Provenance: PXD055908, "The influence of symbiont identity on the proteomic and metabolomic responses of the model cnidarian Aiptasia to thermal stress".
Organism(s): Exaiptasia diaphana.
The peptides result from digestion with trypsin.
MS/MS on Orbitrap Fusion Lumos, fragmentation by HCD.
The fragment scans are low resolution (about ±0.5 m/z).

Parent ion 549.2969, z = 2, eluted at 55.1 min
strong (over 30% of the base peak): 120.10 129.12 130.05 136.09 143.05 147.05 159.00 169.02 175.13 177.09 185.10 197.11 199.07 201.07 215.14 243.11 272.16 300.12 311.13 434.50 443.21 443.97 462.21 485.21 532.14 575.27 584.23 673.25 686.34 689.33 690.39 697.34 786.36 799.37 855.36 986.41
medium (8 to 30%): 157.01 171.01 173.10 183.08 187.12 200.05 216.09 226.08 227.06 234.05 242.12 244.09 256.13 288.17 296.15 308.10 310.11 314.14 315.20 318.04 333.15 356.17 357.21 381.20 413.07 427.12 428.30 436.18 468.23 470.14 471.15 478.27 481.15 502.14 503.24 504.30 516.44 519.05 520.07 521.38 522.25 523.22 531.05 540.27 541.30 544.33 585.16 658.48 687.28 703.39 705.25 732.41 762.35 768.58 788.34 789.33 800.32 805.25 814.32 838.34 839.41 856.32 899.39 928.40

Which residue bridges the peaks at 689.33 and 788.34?
Spacing 99.01 -> valine (V), residue mass 99.07.

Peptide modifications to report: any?
Yes. To report: cyclisation to pyroglutamate on the N-terminus.

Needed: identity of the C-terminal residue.
That is lysine (K).

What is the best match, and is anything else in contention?
(-17.03)-QTPVNIEVSK
Match confidence: secure
Alternatives: none in contention

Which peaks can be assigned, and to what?
y1-H2O at 129.12, y1 at 147.05, a2 at 185.10, y2 at 234.05, b3 at 310.11, y3-H2O at 315.20, y3 at 333.15, a4 at 381.20, y8 2+ at 443.21, y4 at 462.21, p-H2O 2+ at 540.27, y5 at 575.27, y6 at 689.33, y6 M+1 at 690.39, y7 at 788.34, y9 at 986.41